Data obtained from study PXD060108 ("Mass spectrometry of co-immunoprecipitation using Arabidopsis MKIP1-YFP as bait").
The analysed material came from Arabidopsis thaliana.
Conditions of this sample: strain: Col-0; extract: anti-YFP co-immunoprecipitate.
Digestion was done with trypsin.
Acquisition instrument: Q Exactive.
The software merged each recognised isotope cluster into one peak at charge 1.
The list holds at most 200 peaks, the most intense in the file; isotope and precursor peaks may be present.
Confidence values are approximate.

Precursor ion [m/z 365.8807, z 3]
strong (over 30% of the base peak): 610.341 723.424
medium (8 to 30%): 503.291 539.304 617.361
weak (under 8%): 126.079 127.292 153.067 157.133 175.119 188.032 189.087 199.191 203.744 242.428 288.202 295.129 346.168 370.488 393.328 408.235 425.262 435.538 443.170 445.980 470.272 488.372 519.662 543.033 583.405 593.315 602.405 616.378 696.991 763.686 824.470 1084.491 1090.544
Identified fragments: 610.34 y5, 723.42 y6, 539.30 y4, 824.47 y7, 157.13 a2, 593.32 y5-17, 425.26 y3, 189.09 ST internal, 288.20 y2, 408.24 y3-17, 175.12 y1
Potential peptides:
#1 LASTIANHIR 0.99
Chemical formula: C47H82N16O14
Calculated monoisotopic mass: 1094.6196 Da
Precursor mass error: +0.6 ppm
Matched intensity: 68%
Cleavages seen: 7 of 9
Protein: Large ribosomal subunit protein uL13c (RPL13, Q9SYL9)
Observed mass: 1094.620 Da
Stretches of unproven order: L1-S3